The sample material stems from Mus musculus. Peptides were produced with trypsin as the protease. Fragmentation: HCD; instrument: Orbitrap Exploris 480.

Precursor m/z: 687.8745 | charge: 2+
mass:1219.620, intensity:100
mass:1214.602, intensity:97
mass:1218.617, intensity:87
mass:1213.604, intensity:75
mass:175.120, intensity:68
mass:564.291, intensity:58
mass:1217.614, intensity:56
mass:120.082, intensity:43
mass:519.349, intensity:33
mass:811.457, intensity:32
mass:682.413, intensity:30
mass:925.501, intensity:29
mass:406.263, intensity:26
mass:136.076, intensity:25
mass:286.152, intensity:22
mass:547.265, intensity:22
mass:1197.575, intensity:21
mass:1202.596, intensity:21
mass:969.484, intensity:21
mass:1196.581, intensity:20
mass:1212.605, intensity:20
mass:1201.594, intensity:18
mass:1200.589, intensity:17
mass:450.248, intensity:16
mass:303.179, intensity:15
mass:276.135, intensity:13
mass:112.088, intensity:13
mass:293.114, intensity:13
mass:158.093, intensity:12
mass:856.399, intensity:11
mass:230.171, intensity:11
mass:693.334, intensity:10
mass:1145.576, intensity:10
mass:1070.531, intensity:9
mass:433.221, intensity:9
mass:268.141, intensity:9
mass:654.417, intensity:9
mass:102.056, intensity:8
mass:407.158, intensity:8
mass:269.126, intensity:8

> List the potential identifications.
(tmtpro)-TLYENFQR
Probability: 99%

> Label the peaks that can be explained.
[(175.120, "y1"), (303.179, "y2"), (450.248, "y3"), (564.291, "y4"), (693.334, "y5"), (856.399, "y6"), (969.484, "y7"), (406.263, "b1"), (519.349, "b2"), (682.413, "b3"), (811.457, "b4"), (925.501, "b5"), (158.093, "y1-NH3"), (286.152, "y2-NH3"), (433.221, "y3-NH3"), (547.265, "y4-NH3"), (654.417, "a3"), (276.135, "internal FQ"), (293.114, "internal YE"), (407.158, "internal YEN"), (102.056, "imm E"), (112.088, "imm R-NH3"), (120.082, "imm F"), (136.076, "imm Y")]

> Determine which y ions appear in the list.
y1, y2, y3, y4, y5, y6 and y7.